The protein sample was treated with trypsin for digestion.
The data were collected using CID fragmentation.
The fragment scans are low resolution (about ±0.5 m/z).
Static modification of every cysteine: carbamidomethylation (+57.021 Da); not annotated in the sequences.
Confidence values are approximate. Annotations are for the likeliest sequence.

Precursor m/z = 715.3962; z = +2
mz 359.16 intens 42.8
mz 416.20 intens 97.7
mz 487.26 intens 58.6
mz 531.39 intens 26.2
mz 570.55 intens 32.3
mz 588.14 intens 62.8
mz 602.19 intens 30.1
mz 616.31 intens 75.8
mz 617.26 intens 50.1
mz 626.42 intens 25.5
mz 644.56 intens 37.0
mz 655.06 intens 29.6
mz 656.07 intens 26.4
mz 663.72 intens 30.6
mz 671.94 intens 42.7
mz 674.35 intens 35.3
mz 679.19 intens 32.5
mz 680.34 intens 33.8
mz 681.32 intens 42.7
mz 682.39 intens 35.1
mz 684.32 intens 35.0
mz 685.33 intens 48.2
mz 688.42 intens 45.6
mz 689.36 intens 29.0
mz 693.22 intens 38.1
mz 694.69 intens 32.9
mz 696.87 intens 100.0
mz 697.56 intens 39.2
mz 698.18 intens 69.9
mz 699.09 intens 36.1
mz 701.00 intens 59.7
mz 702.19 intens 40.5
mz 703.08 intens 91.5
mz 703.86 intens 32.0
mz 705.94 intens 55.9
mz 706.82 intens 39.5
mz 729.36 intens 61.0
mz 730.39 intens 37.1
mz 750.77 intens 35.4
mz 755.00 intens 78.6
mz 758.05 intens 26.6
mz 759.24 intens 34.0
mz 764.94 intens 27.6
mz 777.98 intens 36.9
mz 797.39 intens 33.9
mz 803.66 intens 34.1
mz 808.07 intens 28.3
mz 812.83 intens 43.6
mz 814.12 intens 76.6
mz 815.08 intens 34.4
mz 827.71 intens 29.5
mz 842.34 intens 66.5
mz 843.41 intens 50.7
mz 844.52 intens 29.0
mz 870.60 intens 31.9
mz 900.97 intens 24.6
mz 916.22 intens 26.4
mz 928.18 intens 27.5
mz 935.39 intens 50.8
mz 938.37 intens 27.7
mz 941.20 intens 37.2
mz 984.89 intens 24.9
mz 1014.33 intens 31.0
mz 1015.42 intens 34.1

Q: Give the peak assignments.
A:
ion	m/z
y3 +LAR	359.16
y4 +G	416.20
y5 +A	487.26
y6 +E	616.31
y7 +L	729.36
y8 +L	842.34
b6	588.14
y7 isotope	730.39

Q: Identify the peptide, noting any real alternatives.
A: TNMAAVLLEAGLAR [high]

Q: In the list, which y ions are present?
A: y3, y4, y5, y6, y7 and y8.

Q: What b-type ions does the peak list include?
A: b6.

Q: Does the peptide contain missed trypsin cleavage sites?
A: No missed cleavages.

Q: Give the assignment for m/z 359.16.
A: Ion y3 is the peak at m/z 359.16: the last 3 residues (LAR), charge 1+.